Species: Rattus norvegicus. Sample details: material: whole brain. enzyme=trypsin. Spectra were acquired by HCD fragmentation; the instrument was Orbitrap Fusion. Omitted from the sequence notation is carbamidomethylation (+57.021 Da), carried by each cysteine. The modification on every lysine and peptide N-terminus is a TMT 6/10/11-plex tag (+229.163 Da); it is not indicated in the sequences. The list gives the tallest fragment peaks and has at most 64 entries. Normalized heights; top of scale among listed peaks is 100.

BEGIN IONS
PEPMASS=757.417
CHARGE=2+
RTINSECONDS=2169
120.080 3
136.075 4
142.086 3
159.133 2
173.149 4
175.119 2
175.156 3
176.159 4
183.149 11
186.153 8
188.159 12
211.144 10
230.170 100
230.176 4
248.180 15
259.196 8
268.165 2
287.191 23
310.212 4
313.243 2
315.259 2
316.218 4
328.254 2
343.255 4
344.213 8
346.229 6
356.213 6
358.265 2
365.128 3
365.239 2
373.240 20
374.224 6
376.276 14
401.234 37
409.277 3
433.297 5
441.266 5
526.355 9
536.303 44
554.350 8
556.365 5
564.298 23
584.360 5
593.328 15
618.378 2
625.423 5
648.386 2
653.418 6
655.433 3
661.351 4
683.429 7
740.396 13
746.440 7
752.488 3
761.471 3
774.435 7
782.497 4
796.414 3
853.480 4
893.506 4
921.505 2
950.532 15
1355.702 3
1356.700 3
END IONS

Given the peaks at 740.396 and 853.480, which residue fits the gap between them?
For a gap of 113.084, the match is leucine or isoleucine (L/I), with residue mass 113.084.

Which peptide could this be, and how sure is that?
1. GNYPLFGCK	0.99

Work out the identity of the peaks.
cleaved tag at 230.17, y2 at 536.30, b2 at 401.23, b1 at 287.19, b3 at 564.30, a2 at 373.24, y6 at 950.53, y3 at 593.33, y1 at 376.28, y4 at 740.40, PL-28 internal at 183.15, PL internal at 211.14, a1 at 259.20, b5 at 774.44, a5 at 746.44, b4 at 661.35, imm(Y) at 136.08, y5 at 853.48, a6 at 893.51, imm(F) at 120.08, FGC internal at 365.13, y1-18 at 358.27, b6 at 921.51

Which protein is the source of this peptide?
mRNA cap guanine-N(7) methyltransferase (Rnmt, Q5U2U7), residues 334 to 342.

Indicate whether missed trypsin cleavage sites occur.
Missed sites: 0.

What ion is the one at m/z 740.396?
The signal at m/z 740.396 corresponds to y4, namely the last 4 residues (FGCK), charge 1+.